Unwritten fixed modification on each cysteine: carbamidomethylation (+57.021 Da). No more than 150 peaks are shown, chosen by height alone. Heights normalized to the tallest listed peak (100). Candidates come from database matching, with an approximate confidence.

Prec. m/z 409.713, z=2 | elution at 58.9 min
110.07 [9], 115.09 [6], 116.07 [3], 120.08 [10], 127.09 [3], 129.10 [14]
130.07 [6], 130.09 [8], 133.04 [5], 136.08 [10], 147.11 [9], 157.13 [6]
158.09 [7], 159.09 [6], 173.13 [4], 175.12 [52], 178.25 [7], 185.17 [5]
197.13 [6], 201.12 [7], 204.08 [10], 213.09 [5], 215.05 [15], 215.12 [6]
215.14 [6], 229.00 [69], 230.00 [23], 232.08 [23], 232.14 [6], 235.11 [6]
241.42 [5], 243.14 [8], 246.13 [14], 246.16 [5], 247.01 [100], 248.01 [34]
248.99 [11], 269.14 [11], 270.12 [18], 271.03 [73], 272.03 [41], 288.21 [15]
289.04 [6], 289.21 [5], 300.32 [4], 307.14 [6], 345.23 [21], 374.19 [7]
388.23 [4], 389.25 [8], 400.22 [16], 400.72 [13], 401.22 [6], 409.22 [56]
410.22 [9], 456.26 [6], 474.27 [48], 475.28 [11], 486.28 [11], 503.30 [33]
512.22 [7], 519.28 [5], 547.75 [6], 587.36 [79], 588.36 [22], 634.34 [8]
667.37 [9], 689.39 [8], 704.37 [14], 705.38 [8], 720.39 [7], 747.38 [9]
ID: ACLELGR (confident, 98%)
Modifications: only the fixed ones; Chemical formula: C33H59N11O11S; Explained intensity: 26%; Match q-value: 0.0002; Neutral mass: 817.411 Da; Order taken from the database: none
What each peak is: 175.12 y1 | 232.14 y2 | 345.23 y3 | 474.27 y4 | 587.36 y5 | 747.38 y6 | 374.19 y6^2+ | 232.08 b2 | 158.09 y1-17 | 215.12 y2-17 | 456.26 y4-18 | 204.08 a2 | 133.04 C(cam) immonium | 588.36 y5 13C

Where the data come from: The sample is from Caenorhabditis elegans. The sample: material: whole body; genotype: wild type; treatment: Pseudomonas lurida MYb11; time: 12 h post L4 (young adult); medium: peptone-free medium plates. The proteins were cleaved with trypsin. Measured on Orbitrap Fusion Lumos (HCD).